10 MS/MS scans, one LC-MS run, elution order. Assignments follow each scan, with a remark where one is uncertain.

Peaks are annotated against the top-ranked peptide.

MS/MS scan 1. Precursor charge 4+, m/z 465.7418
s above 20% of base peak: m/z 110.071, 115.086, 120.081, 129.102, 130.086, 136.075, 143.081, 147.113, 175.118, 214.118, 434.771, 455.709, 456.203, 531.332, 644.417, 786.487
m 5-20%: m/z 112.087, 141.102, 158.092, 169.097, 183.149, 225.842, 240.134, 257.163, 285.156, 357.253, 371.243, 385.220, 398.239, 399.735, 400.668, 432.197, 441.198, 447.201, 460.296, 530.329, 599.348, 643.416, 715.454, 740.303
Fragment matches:
147.113,y1
357.253,y3
129.102,y1-H2O
130.086,y1-NH3
432.197,b4-H2O
285.156,a3
110.071,imm(H)
136.075,imm(Y)
Call: SD(-h2o)KHLYEEYVEKPLK
How sure: less likely
Runners-up: S(-h2o)DKHLYEEYVEKPLK - less likely
Measured neutral mass: 1858.938 Da

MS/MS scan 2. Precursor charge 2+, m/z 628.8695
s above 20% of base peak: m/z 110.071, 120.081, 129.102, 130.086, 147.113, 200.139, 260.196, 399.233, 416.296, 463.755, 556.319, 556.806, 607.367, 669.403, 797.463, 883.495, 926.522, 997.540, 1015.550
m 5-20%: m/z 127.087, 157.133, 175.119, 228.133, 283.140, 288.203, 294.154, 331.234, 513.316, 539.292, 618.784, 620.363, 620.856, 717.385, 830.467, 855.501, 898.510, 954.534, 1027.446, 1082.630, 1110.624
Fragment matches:
147.113,y1
260.196,y2
331.234,y3
556.319,b4
669.403,b5
797.463,b6
399.233,b6++
463.755,b7++
997.540,b8
1110.624,b9
129.102,y1-H2O
130.086,y1-NH3
539.292,b4-NH3
1082.630,a9
Call: K(carb)RLDIQEALK
How sure: more likely than not
Runners-up: (carb)-KRLDIQEALK - less likely
Measured neutral mass: 1255.724 Da

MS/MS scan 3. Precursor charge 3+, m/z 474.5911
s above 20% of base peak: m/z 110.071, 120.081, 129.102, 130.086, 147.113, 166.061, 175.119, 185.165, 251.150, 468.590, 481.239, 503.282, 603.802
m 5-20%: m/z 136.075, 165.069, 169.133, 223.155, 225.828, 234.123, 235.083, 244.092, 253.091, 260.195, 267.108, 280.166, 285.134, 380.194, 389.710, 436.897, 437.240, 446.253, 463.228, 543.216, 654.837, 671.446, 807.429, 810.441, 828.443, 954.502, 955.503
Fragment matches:
147.113,y1
260.195,y2
828.443,y7
654.837,y11++
436.897,y11+++
251.150,b2
380.194,b3
481.239,b4
129.102,y1-H2O
130.086,y1-NH3
810.441,y7-H2O
463.228,b4-H2O
223.155,a2
468.590,p-H2O+++
110.071,imm(H)
Call: IHETIETIN(-nh3)QLK
How sure: about even
Runners-up: IHETIETINQ(-nh3)LK - less likely
Measured neutral mass: 1420.751 Da

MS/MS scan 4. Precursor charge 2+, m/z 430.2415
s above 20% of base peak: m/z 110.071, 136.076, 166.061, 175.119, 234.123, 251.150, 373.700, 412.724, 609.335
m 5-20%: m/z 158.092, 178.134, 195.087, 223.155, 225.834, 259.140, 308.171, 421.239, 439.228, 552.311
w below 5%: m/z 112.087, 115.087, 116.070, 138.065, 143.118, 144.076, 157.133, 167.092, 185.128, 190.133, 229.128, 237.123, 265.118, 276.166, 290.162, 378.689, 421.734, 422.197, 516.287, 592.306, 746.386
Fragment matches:
175.119,y1
276.166,y2
439.228,y3
552.311,y4
609.335,y5
746.386,y6
373.700,y6++
251.150,b2
308.171,b3
158.092,y1-NH3
259.140,y2-NH3
592.306,y5-NH3
290.162,b3-H2O
223.155,a2
421.239,p-H2O++
167.092,int. HG-CO
195.087,int. HG
237.123,int. YT-CO
265.118,int. YT
110.071,imm(H)
112.087,imm(R-NH3)
136.076,imm(Y)
Call: LHGLYTR
How sure: almost certain
Error: -3.2 ppm
Organism: Homo sapiens
Measured neutral mass: 858.468 Da
Residues the ladder does not order: none

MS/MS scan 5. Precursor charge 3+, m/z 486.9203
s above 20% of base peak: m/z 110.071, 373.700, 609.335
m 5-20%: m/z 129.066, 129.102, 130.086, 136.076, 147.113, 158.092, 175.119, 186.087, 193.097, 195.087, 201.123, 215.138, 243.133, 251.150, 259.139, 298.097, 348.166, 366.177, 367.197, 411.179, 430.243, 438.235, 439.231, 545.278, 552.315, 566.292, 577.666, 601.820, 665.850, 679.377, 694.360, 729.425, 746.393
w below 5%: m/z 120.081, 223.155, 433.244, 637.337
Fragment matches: nothing assigned
Call: no peptide assigned
Measured neutral mass: 1457.739 Da

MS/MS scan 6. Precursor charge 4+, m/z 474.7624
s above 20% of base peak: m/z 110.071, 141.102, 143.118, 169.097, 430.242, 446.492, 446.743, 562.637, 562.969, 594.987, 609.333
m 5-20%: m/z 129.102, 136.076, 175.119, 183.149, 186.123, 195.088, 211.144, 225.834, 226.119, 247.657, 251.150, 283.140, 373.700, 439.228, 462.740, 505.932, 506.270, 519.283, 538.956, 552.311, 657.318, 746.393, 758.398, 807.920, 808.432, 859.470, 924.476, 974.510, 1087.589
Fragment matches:
175.119,y1
439.228,y3
552.311,y4
609.333,y5
746.393,y6
373.700,y6++
859.470,y7
430.242,y7++
974.510,y8
1087.589,y9
758.398,y13++
505.932,y13+++
538.956,y14+++
562.637,y15+++
594.987,y16+++
446.492,y16++++
211.144,b2
519.283,b10++
183.149,a2
141.102,int. PA-CO
169.097,int. PA
195.088,int. HG
251.150,int. LH
110.071,imm(H)
136.076,imm(Y)
446.743,y16++++ 13C
506.270,y13+++ 13C
562.969,y15+++ 13C
Call: IPAVGGK(cam)ELDLHGLYTR
How sure: about even
Runners-up: IPAVGGKE(cam)LDLHGLYTR - less likely
Measured neutral mass: 1895.020 Da

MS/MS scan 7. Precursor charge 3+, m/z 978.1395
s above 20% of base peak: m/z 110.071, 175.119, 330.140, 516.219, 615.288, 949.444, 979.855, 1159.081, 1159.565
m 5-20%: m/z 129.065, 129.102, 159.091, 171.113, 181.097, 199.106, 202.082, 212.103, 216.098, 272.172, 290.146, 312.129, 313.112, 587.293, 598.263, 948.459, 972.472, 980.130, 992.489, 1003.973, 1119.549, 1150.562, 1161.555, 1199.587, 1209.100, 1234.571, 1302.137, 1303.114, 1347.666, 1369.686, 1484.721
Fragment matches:
175.119,y1
290.146,y2
949.444,y8
1119.549,y10
1234.571,y11
1347.666,y12
1484.721,y13
1003.973,y18++
1159.565,y21++
1209.100,y22++
1302.137,y23++
202.082,b2
330.140,b3
516.219,b4
615.288,b5
992.489,b18++
1150.562,y21-H2O++
312.129,b3-H2O
313.112,b3-NH3
598.263,b5-NH3
587.293,a5
972.472,p-NH3+++
171.113,int. AV
181.097,int. PT-H2O
199.106,int. PT
212.103,int. PN
216.098,int. SQ
110.071,imm(H)
159.091,imm(W)
Call: NSQWVPTLPNSSHHLDAVPC(cam)STTIN(deam)R
How sure: highly likely
Error: +1.1 ppm
Organism: Homo sapiens
Measured neutral mass: 2931.397 Da
Residues the ladder does not order: N1-S2, P6-L8, P9-H13, A17-V18, P19-I24

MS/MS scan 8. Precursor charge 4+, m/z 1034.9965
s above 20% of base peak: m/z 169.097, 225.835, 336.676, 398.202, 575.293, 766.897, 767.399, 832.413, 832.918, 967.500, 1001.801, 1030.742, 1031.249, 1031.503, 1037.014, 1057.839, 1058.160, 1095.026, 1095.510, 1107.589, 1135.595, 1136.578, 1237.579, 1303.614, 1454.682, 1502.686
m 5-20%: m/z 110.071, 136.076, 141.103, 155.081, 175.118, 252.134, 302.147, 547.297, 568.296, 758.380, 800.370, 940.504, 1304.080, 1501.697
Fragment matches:
175.118,y1
800.370,y6
1454.682,y11
1095.026,y18++
1237.579,y21++
1501.697,y26++
575.293,b5
336.676,b6++
967.500,b9
1135.595,b11
568.296,b11++
766.897,b15++
832.413,b16++
758.380,b15-NH3++
547.297,a5
1107.589,a11
1030.742,p-NH3++++
141.103,int. AP-CO
155.081,int. PG
169.097,int. AP
302.147,int. PGF
398.202,int. PATQ
110.071,imm(H)
136.076,imm(Y)
767.399,b15++ 13C
832.918,b16++ 13C
Call: RPSYAPPPTPAPATQMPSTPGFVGYNPYSH(cam)LAYNNYR
How sure: less likely
Measured neutral mass: 4135.957 Da

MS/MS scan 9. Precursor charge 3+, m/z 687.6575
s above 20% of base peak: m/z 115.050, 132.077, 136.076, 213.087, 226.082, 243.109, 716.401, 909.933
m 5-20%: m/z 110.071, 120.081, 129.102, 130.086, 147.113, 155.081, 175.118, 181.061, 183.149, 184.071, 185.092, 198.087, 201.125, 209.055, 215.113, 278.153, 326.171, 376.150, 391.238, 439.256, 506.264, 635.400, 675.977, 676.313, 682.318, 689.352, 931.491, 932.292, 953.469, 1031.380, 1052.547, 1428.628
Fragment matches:
147.113,y1
278.153,y2
391.238,y3
506.264,y4
716.401,y6
931.491,y8
909.933,y15++
243.109,b2
129.102,y1-H2O
130.086,y1-NH3
226.082,b2-NH3
215.113,a2
185.092,int. PD-CO
213.087,int. PD
326.171,int. PID
376.150,int. PDY
439.256,int. PIDL
136.076,imm(Y)
Call: NQPDYYEVVSQPIDLMK and a sodium ion in place of a proton (+21.982 Da), position not fixed by the fragments
How sure: about even
Measured neutral mass: 2059.951 Da

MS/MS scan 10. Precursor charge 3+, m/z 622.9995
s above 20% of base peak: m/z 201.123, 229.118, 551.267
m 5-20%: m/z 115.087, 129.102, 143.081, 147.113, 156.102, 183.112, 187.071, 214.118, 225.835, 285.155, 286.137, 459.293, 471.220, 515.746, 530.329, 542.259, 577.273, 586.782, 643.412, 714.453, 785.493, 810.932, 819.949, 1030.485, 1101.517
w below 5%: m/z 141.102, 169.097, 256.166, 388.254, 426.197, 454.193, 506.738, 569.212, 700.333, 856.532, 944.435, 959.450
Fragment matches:
147.113,y1
388.254,y4
459.293,y5
530.329,y6
643.412,y7
714.453,y8
785.493,y9
856.532,y10
819.949,y19++
229.118,b2
286.137,b3
454.193,b5
129.102,y1-H2O
810.932,y19-H2O++
201.123,a2
426.197,a5
115.087,int. AA-CO
143.081,int. AA
214.118,int. AAA
256.166,int. AAL
285.155,int. GNL
Call: DIGE(-h2o)GNLSTAAAAALAAAAVK
How sure: less likely
Runners-up: DIGEGNLST(-h2o)AAAAALAAAAVK - less likely; DIGEGNLS(-h2o)TAAAAALAAAAVK - less likely
Organism: Homo sapiens
Measured neutral mass: 1865.977 Da

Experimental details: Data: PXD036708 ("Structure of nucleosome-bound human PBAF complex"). In terms of species, the sample is from Homo sapiens. The sample: strain: Expi293F; material: purified recombinant PBAF complex bound to acetylated nucleosome; treatment: DSS cross-linking with ADP-BeF3. The digest was prepared with trypsin. Precursors were fragmented using HCD; instrument: Q Exactive.